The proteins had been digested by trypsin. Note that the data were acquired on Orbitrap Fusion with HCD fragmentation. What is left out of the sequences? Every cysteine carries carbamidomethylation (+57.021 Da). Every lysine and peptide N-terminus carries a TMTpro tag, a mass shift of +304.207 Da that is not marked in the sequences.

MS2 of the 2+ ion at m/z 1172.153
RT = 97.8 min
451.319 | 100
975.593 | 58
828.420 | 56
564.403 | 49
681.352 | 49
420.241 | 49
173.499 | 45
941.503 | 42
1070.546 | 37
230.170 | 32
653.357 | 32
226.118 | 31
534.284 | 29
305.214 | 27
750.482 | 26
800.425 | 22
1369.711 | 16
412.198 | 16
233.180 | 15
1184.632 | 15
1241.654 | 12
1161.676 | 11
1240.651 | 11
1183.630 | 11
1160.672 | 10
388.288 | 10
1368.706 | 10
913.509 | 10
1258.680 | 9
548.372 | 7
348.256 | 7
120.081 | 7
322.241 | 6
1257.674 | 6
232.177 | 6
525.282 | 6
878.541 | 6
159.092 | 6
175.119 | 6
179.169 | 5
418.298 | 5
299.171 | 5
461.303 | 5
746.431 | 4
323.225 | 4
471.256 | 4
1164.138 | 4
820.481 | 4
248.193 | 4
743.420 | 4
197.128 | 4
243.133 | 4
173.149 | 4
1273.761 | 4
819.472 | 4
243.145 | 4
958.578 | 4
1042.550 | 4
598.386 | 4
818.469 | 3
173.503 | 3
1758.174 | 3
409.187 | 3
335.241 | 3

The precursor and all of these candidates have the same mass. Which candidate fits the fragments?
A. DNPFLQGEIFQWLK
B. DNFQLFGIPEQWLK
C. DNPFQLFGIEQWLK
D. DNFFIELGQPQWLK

Pick D, DNFFIELGQPQWLK. Counting the matched b and y ions gives 6 for A, 7 for B, 6 for C and 16 for D.

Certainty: high, 99%
Peak assignments: 120.081 immonium F, 159.092 immonium W, 226.118 QP internal, 243.133 IE internal, 299.171 LGQ internal, 305.214 tag ion, 409.187 NFF internal, 412.198 PQW internal, 420.241 b1, 451.319 y1, 525.282 PQWL internal, 534.284 b2, 564.403 y2, 653.357 a3, 681.352 b3, 750.482 y3, 800.425 a4, 828.420 b4, 878.541 y4, 913.509 a5, 941.503 b5, 975.593 y5, 1042.550 a6, 1070.546 b6, 1160.672 y7, 1161.676 y7 M+1, 1183.630 b7, 1184.632 b7 M+1, 1240.651 b8, 1241.654 b8 M+1, 1273.761 y8, 1368.706 b9, 1369.711 b9 M+1